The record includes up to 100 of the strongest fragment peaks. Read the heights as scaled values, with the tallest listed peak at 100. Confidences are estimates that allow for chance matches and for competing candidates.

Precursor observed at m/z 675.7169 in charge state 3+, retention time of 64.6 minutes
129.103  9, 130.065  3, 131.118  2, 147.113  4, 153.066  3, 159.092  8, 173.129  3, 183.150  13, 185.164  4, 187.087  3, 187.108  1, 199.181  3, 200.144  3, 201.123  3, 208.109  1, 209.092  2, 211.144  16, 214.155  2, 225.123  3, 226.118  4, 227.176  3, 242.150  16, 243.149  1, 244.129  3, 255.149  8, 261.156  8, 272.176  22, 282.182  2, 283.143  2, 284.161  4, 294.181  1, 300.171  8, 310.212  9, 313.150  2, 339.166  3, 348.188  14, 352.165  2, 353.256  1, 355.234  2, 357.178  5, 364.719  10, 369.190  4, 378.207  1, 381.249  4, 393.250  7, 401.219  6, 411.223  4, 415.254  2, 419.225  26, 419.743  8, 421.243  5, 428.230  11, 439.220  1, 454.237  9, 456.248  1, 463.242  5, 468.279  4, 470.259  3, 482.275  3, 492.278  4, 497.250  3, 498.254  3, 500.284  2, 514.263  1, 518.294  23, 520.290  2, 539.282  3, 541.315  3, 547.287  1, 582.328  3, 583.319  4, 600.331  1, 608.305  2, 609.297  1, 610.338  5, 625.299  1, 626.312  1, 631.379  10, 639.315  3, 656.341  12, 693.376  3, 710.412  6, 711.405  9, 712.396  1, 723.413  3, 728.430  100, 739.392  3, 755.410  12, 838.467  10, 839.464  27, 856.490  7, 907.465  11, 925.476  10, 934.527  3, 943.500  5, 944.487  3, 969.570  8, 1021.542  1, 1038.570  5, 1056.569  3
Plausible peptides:
- WIQIDVTSLLQPLVASNK (99%)
Modified residues: none
Molecular formula: C93H153N23O27
Calculated monoisotopic mass: 2024.1306 Da
Mass error: -0.9 ppm
Intensity explained: 73%
From protein: Growth/differentiation factor 9 (GDF9, O60383)
Species: Homo sapiens
Measured neutral mass: 2024.129 Da
Order taken from the database: W1-I2, T7-L9
Labelled peaks: y1 = 147.113, y2 = 261.156, y3 = 348.188, y4 = 419.225, y5 = 518.294, y6 = 631.379, y7 = 728.430, y7++ = 364.719, y8 = 856.490, y9 = 969.570, b2 = 300.171, b3 = 428.230, b4 = 541.315, b5 = 656.341, b6 = 755.410, b9 = 1056.569, y1-H2O = 129.103, y2-NH3 = 244.129, y4-H2O = 401.219, y5-H2O = 500.284, y7-NH3 = 711.405, y8-NH3 = 839.464, y8-H2O++ = 419.743, b5-NH3 = 639.315, b8-H2O = 925.476, b9-H2O = 1038.570, a2 = 272.176, internal VT-CO = 173.129, internal PL-CO = 183.150, internal LL-CO = 199.181, internal VT = 201.123, internal PL = 211.144, internal IQ-CO = 214.155, internal QP = 226.118, internal LL = 227.176, internal IQ = 242.150, internal PLV = 310.212, internal IQI = 355.234, internal QID = 357.178, internal PLVA = 381.249, internal TSLL = 415.254, internal QIDV = 456.248, internal PLVAS = 468.279, internal IQID = 470.259, internal PLVASN = 582.328, immonium W = 159.092

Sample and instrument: Species of origin: Homo sapiens. The protein sample was treated with trypsin for digestion. Tandem mass spectra were obtained by HCD.